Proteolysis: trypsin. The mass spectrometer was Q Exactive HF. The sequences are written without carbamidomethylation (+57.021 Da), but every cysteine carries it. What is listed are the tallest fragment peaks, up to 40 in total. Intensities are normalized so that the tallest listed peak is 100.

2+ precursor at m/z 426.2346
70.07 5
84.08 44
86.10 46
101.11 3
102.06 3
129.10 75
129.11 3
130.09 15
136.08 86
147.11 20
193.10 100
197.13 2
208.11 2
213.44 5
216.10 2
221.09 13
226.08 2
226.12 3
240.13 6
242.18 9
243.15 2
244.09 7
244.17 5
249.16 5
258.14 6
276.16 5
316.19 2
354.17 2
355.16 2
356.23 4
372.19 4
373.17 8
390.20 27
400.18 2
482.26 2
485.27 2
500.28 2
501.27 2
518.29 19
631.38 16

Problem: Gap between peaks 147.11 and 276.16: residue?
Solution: The gap comes to 129.05. The residue that fits is glutamate (E), residue mass 129.04.

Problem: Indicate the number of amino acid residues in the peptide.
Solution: A total of 7 residues.

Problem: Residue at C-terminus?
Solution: K, lysine.

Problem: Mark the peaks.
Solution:
* 147.11 = y1 +K
* 276.16 = y2 +E
* 390.20 = y3 +N
* 518.29 = y4 +K
* 631.38 = y5 +L
* 316.19 = y5(2+)
* 221.09 = b2 +GY
* 129.10 = y1-18
* 130.09 = y1-17
* 258.14 = y2-18
* 372.19 = y3-18
* 373.17 = y3-17
* 500.28 = y4-18
* 193.10 = a2
* 216.10 = int(NE-28)
* 226.08 = int(NE-18)
* 242.18 = int(LK)
* 243.15 = int(KN)
* 244.09 = int(NE)
* 356.23 = int(LKN)
* 485.27 = int(LKNE)
* 84.08 = imm. K-17
* 86.10 = imm. L/I
* 101.11 = imm. K
* 102.06 = imm. E
* 136.08 = imm. Y

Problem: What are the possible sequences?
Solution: GYLKNEK (0.99)

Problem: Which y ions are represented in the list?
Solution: y1, y2, y3, y4 and y5.

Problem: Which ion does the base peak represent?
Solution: You are looking at a2 at m/z 193.10, which corresponds to the first 2 residues (GY), charge 1+, minus CO.

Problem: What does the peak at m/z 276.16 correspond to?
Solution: m/z 276.16 = y2; the last 2 residues (EK), charge 1+.

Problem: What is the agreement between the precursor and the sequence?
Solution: The expected m/z is 426.2347, making the error -0.3 ppm.